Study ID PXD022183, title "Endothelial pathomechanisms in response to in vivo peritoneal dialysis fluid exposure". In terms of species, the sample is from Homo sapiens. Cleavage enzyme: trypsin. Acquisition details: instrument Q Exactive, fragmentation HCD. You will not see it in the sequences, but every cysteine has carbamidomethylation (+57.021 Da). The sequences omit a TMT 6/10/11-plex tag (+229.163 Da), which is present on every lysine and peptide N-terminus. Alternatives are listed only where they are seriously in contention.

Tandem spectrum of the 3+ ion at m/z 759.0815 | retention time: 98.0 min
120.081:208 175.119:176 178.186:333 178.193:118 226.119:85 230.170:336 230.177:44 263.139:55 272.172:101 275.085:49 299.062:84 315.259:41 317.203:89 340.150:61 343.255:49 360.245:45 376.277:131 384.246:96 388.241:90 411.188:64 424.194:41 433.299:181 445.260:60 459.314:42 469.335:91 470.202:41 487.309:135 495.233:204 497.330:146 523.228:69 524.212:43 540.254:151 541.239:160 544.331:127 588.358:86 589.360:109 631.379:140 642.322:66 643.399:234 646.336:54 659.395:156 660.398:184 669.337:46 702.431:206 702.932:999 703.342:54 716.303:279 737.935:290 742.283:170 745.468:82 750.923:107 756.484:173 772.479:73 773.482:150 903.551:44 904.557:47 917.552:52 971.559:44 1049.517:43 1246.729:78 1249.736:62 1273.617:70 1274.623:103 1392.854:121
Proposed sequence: NTVVLFVPQQEAW[+31.9898]VVER
Match confidence: 35%
Measured neutral mass: 2274.223 Da
Labelled peaks:
120.081 208 imm(F)
175.119 176 y1
178.186 333 n/a
178.193 118 n/a
226.119 85 n/a
230.170 336 tag ion
230.177 44 n/a
263.139 55 n/a
272.172 101 n/a
275.085 49 n/a
299.062 84 n/a
315.259 41 n/a
317.203 89 n/a
340.150 61 n/a
343.255 49 n/a
360.245 45 n/a
376.277 131 n/a
384.246 96 n/a
388.241 90 n/a
411.188 64 n/a
424.194 41 n/a
433.299 181 n/a
445.260 60 b2
459.314 42 n/a
469.335 91 n/a
470.202 41 n/a
487.309 135 n/a
495.233 204 n/a
497.330 146 n/a
523.228 69 n/a
524.212 43 n/a
540.254 151 n/a
541.239 160 n/a
544.331 127 b3
588.358 86 n/a
589.360 109 n/a
631.379 140 n/a
642.322 66 n/a
643.399 234 b4
646.336 54 n/a
659.395 156 n/a
660.398 184 n/a
669.337 46 n/a
702.431 206 n/a
702.932 999 n/a
703.342 54 y5-NH3
716.303 279 n/a
737.935 290 n/a
742.283 170 n/a
745.468 82 n/a
750.923 107 n/a
756.484 173 b5
772.479 73 n/a
773.482 150 n/a
903.551 44 b6
904.557 47 b6 M+1
917.552 52 n/a
971.559 44 n/a
1049.517 43 n/a
1246.729 78 n/a
1249.736 62 n/a
1273.617 70 y10
1274.623 103 y10 M+1
1392.854 121 n/a